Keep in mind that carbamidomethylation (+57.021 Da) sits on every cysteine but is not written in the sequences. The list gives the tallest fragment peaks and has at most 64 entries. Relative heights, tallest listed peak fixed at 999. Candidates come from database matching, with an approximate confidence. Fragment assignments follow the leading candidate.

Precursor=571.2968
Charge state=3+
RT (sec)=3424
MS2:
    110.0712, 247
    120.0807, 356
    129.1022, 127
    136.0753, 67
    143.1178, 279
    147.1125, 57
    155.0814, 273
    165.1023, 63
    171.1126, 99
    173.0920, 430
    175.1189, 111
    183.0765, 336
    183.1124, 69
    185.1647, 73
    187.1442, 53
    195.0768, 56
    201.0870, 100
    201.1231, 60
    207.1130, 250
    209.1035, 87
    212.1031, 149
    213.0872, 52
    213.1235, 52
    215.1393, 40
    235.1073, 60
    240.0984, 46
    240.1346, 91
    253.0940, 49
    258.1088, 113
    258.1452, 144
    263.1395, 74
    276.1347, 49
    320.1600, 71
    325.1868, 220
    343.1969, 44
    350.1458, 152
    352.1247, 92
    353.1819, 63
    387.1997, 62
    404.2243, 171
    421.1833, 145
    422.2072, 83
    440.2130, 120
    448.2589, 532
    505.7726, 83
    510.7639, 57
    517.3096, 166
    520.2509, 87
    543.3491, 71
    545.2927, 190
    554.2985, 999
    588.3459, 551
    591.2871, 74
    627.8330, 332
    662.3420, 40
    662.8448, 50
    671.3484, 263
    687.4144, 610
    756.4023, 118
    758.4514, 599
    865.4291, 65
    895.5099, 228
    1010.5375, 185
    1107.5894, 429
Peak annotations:
554.30 → y(10)^2+
687.41 → y(6)
758.45 → y(7)
588.35 → y(5)
448.26 → y(8)^2+
173.09 → a(2)
1107.59 → y(10)
120.08 → F immonium
183.08 → b(2)-H2O
627.83 → y(11)^2+
143.12 → GL-CO internal
671.35 → y(12)^2+
207.11 → SF-CO internal
110.07 → H immonium
895.51 → y(8)
325.19 → ITQ-H2O internal
545.29 → y(10)-H2O^2+
1010.54 → y(9)
404.22 → y(3)
517.31 → y(4)
350.15 → PDH internal
421.18 → PDHA internal
258.15 → GLS internal
440.21 → b(5)-H2O
756.40 → y(14)^2+
258.11 → b(3)
175.12 → y(1)
201.09 → b(2)
171.11 → GL internal
240.13 → GLS-H2O internal
209.10 → HA internal
520.25 → PDHAV internal
505.77 → y(9)^2+
591.29 → PDHAVA internal
183.11 → LS-H2O internal
353.18 → b(4)-H2O
387.20 → y(3)-NH3
201.12 → LS internal
235.11 → SF internal
187.14 → IT-CO internal
213.09 → PD internal
662.84 → y(12)-H2O^2+ iso1
253.09 → DH internal
240.10 → b(3)-H2O
343.20 → ITQ internal
662.34 → y(12)-H2O^2+
215.14 → IT internal
Matches:
#1 EAGLSFPDHAVAITQR (99%)
Mods: none
Chemical formula: C75H118N22O24
Monoisotopic mass: 1710.8689 Da
Precursor error: -0.2 ppm
Intensity explained: 87%
Precursor neutral mass: 1710.869 Da
Residues whose order the peaks leave open: E1-A2, T14-Q15

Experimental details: Digestion was done with trypsin. MS/MS on Orbitrap Exploris 480, fragmentation by HCD.